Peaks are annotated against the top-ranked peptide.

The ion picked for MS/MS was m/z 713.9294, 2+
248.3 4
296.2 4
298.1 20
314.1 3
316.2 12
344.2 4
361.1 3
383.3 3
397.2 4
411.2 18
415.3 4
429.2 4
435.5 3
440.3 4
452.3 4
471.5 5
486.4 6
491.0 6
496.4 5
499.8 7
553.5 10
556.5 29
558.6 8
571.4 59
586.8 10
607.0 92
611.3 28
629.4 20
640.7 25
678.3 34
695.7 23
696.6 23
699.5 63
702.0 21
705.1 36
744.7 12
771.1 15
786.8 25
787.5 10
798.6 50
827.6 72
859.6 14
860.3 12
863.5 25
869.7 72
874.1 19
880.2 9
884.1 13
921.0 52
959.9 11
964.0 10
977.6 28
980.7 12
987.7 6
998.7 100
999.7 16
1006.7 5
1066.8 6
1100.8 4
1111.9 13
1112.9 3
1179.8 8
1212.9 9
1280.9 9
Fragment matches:
  248.3 y2
  571.4 y5
  699.5 y6
  798.6 y7
  869.7 y8
  435.5 y8(2+)
  998.7 y9
  499.8 y9(2+)
  1111.9 y10
  556.5 y10(2+)
  1212.9 y11
  607.0 y11(2+)
  316.2 b3
  429.2 b4
  629.4 b6
  1066.8 b10
  1179.8 b11
  1280.9 b12
  344.2 y3-17
  553.5 y5-18
  980.7 y9-18
  491.0 y9-18(2+)
  298.1 b3-18
  411.2 b4-18
  611.3 b6-18
  705.1 parent-18(2+)
  999.7 y9+i
  1112.9 y10+i
Putative peptide: DVTIEAVKPLLTK
Estimated probability: 99%
PTMs: none; Molecular formula: C65H115N15O20; Precursor error: -0.0 ppm; Bonds covered: 10 of 12; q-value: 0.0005; Stretches of unproven order: D1-V2, P9-L10

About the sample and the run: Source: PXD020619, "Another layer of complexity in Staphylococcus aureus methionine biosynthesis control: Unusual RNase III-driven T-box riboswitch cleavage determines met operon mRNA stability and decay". Sample origin: Staphylococcus aureus subsp. aureus str. Newman. The sample: strain: Newman; material: cells; medium: chemically defined medium without methionine; treatment: methionine addition after methionine deprivation; dose: 10 mM methionine. Peptides were produced with trypsin as the protease. Low-resolution MS/MS; allow 0.5 m/z on fragment masses.